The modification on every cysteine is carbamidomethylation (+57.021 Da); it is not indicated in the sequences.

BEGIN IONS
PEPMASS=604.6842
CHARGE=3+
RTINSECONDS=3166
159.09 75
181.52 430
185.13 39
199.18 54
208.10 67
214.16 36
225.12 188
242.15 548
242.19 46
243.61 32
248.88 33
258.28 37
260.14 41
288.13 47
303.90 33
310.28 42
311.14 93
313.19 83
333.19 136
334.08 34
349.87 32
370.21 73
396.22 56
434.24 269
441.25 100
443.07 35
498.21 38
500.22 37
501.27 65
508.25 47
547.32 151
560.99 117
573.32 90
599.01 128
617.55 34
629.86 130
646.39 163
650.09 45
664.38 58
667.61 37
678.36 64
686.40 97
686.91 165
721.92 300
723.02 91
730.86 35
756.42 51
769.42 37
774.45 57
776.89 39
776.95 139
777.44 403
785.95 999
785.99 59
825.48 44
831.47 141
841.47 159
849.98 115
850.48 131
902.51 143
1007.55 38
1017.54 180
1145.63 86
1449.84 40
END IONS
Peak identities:
y2	333.19
y3	434.24
y4	547.32
y5	646.39
y6	774.45
y7	831.47
y8	902.51
y9	1017.54
y10	1145.63
y10++	573.32
y11++	629.86
y12++	686.40
y13++	721.92
y14++	785.95
y15++	849.98
b2	242.15
b3	370.21
b4	441.25
y14-H2O++	776.95
y14-NH3++	777.44
y15-NH3++	841.47
b2-NH3	225.12
a2	214.16
parent-NH3+++	599.01
AL internal	185.13
LK internal	242.19
TW-CO internal	260.14
TW internal	288.13
QAL internal	313.19
imm. W	159.09
y15++ isotope	850.48
Potential peptides:
* LQQALLKDAGQVITWK [99%]
Formula: C83H138N22O23 | Monoisotopic mass: 1811.0305 Da | Cleavages seen: 14 of 15 | Organism: Chlamydomonas reinhardtii

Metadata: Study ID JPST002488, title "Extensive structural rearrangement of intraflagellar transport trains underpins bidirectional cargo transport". Taxonomy: Chlamydomonas reinhardtii. Experimental condition: strain: CC-4422 (dhc1b-3, mt+); genotype: dhc1b-3 temperature-sensitive dynein-2 heavy chain mutant; material: cilia; treatment: 34 °C for 10 hours, in situ DSSO cross-linking; medium: Tris-acetate-phosphate (TAP); extract: DSSO cross-linked peptides, size exclusion chromatography fraction; fraction: SEC C4. Proteins were cut into peptides with trypsin. Acquired on Orbitrap Eclipse.